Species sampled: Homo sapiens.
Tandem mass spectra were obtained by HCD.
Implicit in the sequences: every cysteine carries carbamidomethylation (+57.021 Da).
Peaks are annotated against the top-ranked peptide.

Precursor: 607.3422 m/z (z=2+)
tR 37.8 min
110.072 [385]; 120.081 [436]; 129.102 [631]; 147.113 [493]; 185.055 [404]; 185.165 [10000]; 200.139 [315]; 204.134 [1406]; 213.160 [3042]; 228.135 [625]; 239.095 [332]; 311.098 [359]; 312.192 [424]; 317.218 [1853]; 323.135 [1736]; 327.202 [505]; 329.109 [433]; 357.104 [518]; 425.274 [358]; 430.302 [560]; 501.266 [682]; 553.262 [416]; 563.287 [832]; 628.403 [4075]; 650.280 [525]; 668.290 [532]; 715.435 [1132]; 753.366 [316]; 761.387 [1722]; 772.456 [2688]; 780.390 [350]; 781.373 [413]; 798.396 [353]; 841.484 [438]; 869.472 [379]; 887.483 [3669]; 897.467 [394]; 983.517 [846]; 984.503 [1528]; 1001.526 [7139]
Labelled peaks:
129.102 y1-H2O
147.113 y1
185.165 a2
200.139 internal IN-CO
204.134 y2
213.160 b2
228.135 internal IN
312.192 internal PTI
317.218 y3
327.202 b3
425.274 internal PTIL
430.302 y4
501.266 y10^2
628.403 y6
715.435 y7
772.456 y8
869.472 y9-H2O
887.483 y9
897.467 b9
983.517 y10-H2O
984.503 y10-NH3
1001.526 y10
Peptide call: VINN[+0.9840]GSPTILGK
Assignment confidence: 99%
PTMs: deamidation on N4 | Error: -1.3 ppm | Explained intensity: 80% | Bond coverage: 9 of 11 | Species: Homo sapiens | Measured neutral mass: 1212.670 Da